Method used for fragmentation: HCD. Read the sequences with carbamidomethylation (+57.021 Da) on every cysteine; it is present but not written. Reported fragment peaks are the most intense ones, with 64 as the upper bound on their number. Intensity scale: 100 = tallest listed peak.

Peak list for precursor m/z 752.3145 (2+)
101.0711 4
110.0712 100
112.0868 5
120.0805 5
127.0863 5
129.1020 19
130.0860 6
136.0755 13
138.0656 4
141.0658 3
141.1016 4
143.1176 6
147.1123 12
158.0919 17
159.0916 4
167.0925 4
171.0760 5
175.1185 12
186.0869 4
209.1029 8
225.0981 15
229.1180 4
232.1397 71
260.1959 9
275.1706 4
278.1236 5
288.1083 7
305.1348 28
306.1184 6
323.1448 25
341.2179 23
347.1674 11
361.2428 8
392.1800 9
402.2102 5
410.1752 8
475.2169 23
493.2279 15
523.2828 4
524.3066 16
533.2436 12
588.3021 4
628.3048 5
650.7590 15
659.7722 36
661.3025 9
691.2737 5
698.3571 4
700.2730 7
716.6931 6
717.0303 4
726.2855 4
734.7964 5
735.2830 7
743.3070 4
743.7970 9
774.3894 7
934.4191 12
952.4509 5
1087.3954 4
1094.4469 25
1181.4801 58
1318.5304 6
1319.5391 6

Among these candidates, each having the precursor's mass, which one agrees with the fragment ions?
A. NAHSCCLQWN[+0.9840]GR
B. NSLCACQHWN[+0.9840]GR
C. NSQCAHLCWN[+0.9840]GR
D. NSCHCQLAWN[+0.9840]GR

Result: A, NAHSCCLQWN[+0.9840]GR. Looking at matched b and y ions, we get 14 for A, 4 for B, 4 for C and 4 for D.

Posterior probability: 0.99
Fragment matches:
110.0712,immonium H
232.1397,y2
1181.4801,y9
659.7722,y10++
305.1348,b3-H2O
1094.4469,y8
323.1448,b3
158.0919,a2
225.0981,int(HS)
175.1185,y1
934.4191,y7
533.2436,y4
347.1674,y3
661.3025,y5
743.7970,precursor-NH3++
410.1752,b4
209.1029,int(AH)
774.3894,y6
1319.5391,y10 isotope
306.1184,b3-NH3
1318.5304,y10
112.0868,immonium R-NH3
743.3070,precursor-H2O++
186.0869,b2
101.0711,immonium Q
159.0916,immonium W